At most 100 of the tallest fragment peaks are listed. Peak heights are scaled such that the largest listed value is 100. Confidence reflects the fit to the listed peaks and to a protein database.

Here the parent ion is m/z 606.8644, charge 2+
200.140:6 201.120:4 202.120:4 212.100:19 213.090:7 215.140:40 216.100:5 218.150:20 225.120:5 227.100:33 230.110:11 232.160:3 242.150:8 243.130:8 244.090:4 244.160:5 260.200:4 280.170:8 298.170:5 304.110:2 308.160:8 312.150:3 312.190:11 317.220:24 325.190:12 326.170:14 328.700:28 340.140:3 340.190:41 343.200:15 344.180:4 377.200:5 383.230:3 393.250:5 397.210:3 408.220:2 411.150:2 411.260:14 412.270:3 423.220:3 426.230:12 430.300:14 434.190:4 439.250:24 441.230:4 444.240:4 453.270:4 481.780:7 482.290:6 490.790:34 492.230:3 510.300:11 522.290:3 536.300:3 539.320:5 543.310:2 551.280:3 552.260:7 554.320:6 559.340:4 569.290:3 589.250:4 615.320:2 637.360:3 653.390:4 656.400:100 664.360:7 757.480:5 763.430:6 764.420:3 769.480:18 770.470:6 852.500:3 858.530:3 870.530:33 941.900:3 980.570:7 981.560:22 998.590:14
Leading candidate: TLQTLPEIVAK
Confidence: secure, 99%
PTMs: none | Molecular formula: C55H97N13O17 | Mass error: +1.4 ppm | Cleavages seen: 8 of 10 | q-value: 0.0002 | Taxon: Rattus norvegicus | Observed mass: 1211.714 Da | Residues whose order the peaks leave open: T1-L2, A10-K11
What each peak is: 218.150: y2, 317.220: y3, 430.300: y4, 559.340: y5, 656.400: y6, 328.700: y6++, 769.480: y7, 870.530: y8, 998.590: y9, 215.140: b2, 343.200: b3, 444.240: b4, 200.140: y2-H2O, 201.120: y2-NH3, 980.570: y9-H2O, 981.560: y9-NH3, 490.790: y9-H2O++, 325.190: b3-H2O, 326.170: b3-NH3, 426.230: b4-H2O, 539.320: b5-H2O, 637.360: b6-NH3, 242.150: int LQ, 312.190: int TLP, 453.270: int LPEI

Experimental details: The sample is from Rattus norvegicus. Digest: trypsin. Measurements were performed with Q Exactive HF-X as the instrument.